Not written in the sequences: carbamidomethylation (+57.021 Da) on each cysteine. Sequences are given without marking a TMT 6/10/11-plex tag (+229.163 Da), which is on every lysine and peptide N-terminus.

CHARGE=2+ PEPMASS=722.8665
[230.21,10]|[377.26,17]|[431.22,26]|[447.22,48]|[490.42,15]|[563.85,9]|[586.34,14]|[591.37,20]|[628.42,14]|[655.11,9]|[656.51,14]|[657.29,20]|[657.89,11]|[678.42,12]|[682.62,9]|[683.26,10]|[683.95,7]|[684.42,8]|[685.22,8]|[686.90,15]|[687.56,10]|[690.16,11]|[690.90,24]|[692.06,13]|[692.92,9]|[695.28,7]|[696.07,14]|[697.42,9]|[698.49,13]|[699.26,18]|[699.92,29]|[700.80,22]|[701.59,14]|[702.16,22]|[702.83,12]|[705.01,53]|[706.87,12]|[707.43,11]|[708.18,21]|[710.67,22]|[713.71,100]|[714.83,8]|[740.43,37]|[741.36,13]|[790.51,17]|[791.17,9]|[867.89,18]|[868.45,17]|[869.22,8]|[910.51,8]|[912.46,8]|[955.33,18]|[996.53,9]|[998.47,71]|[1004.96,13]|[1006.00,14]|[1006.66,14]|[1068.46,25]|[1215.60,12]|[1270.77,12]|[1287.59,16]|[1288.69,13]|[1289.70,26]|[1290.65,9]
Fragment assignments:
- y4, 447.22
- y8, 955.33
- y9, 1068.46
- b1, 377.26
- b2, 490.42
- b3, 591.37
- b6, 998.47
- precursor-18^2+, 713.71
Assignment: FITEYDNSAR
Probability correct: 0.98
Molecular formula: C61[13C]4H98N15[15N]O21
Calculated monoisotopic mass: 1443.7197 Da
Mass error: -0.9 ppm
From protein: Periphilin-1 (Pphln1, Q8K2H1)
Location: 366-375
Neutral mass: 1443.718 Da

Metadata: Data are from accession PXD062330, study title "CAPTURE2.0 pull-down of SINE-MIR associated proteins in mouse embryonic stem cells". The origin of the sample is Mus musculus. Conditions of this sample: strain: embryonic stem cells; material: cells; extract: CAPTURE2.0 biotin pull-down (biotinylated dCas9 with MIR-targeting sgRNAs). The peptides come from proteins digested with trypsin. Acquisition: CID on Orbitrap Eclipse. Fragment m/z values are accurate only to about 0.5.